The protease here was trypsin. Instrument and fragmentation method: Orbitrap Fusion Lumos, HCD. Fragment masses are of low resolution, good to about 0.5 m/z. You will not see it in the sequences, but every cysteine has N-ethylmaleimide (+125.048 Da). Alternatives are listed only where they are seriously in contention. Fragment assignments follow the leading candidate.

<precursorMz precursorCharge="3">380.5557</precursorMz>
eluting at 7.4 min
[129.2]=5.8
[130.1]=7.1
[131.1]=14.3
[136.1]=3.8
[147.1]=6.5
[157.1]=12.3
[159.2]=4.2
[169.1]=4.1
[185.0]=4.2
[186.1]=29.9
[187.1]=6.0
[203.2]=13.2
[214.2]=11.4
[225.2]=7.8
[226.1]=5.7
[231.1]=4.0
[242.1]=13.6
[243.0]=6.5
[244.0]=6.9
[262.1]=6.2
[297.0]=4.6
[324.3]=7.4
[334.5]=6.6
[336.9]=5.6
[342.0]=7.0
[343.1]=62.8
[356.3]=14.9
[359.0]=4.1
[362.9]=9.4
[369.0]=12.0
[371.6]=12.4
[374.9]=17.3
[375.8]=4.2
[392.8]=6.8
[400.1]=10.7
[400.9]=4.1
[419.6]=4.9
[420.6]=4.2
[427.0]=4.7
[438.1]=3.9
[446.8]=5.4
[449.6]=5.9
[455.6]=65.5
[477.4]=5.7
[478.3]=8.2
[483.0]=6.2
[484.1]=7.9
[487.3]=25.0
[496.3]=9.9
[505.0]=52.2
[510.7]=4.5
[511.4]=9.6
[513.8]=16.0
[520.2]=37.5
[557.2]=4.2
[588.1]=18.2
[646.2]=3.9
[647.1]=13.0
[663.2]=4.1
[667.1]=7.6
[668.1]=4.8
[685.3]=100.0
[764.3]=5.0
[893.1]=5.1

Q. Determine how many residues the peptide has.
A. 10 residues long.

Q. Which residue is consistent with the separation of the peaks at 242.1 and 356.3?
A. A difference of 114.2 is observed; it matches asparagine (N), residue mass 114.0.

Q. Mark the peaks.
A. 685.3 -> y6, 343.1 -> y6++ or y9+++, 505.0 -> y9-H2O++, 487.3 -> y4, 588.1 -> y5, 374.9 -> precursor-H2O+++, 513.8 -> y9++, 356.3 -> b3, 242.1 -> b2, 214.2 -> a2, 400.1 -> y3, 130.1 -> y1-NH3, 392.8 -> y7++, 147.1 -> y1

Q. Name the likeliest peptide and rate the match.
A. LQNVPTSPRK
Assignment confidence: 0.99
Other candidates: none in contention